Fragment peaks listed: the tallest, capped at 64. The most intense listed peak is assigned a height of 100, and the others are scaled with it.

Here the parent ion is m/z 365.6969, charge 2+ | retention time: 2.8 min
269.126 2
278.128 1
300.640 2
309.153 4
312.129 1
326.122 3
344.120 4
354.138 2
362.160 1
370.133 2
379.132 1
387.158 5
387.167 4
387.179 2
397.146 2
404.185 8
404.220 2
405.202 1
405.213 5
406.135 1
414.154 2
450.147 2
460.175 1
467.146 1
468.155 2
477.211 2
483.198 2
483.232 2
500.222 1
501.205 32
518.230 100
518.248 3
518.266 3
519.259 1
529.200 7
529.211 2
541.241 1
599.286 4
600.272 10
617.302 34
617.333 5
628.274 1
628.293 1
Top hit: LVNGGDR
Match confidence: highly likely, 85%
Formula: C29H51N11O11 | Calculated mass: 729.3770 Da | Explained intensity: 75% | Bond coverage: 3 of 6 | Precursor neutral mass: 729.379 Da
Labelled peaks: 404.185 -> y4+ | 518.230 -> y5+ | 617.302 -> y6+ | 309.153 -> y6++ | 387.158 -> y4-NH3+ | 500.222 -> y5-H2O+ | 501.205 -> y5-NH3+ | 599.286 -> y6-H2O+ | 600.272 -> y6-NH3+ | 300.640 -> y6-NH3++ | 344.120 -> internal-NGGD

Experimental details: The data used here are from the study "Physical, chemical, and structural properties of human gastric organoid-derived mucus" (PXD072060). Species in the dataset: Homo sapiens and Sus scrofa domesticus. Proteolysis: trypsin. Instrument: Bruker Daltonics timsTOF series.